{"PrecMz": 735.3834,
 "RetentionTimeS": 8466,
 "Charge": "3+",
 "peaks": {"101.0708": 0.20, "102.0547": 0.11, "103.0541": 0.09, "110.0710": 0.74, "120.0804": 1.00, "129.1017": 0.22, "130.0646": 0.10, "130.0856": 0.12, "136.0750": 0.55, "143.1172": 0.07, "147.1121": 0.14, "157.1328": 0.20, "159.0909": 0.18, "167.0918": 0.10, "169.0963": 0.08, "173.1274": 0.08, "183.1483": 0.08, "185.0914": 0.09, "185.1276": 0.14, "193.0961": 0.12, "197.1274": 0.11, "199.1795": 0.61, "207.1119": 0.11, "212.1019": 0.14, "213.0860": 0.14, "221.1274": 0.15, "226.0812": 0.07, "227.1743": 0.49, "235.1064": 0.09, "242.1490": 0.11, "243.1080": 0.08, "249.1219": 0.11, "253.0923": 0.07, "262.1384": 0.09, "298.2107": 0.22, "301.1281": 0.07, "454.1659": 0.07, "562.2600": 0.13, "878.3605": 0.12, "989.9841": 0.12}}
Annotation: 147.1121 y1+ +K, 262.1384 y2+ +D, 562.2600 y4+ +HY, 878.3605 y7+ +NSD, 227.1743 b2+ +IL, 298.2107 b3+ +A, 129.1017 y1-H2O+, 130.0856 y1-NH3+, 199.1795 a2+, 157.1328 int(LA-CO), 185.1276 int(LA), 221.1274 int(TF-CO), 242.1490 int(LQ), 243.1080 int(NQ), 249.1219 int(TF), 253.0923 int(DH), 301.1281 int(HY), 454.1659 int(NSDH), 101.0708 imm Q, 110.0710 imm H, 120.0804 imm F, 136.0750 imm Y
Top hit: ILALQTFANQLINSDHYDK (90%)
Modified residues: none
Chemical formula: C99H154N26O31
Explained intensity: 75%
Backbone bonds with an ion: 6 of 18
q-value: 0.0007
Source protein: BMA-SPC-1 (Bma-spc-1, A0A0H5S2L4)
Taxon: Brugia malayi
Neutral mass: 2203.128 Da
Order not shown by the fragments: L4-I12, N13-D15, H16-Y17

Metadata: Species: Brugia malayi. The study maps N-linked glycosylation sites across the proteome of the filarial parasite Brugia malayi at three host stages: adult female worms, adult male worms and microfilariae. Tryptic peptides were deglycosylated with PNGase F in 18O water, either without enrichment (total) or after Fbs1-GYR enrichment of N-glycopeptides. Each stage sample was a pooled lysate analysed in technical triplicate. Sample details: material: microfilariae; time: microfilariae; treatment: PNGase F deglycosylation in 18O water; extract: total tryptic peptides (no enrichment). The peptides come from proteins digested with trypsin. Setup: Q Exactive, HCD.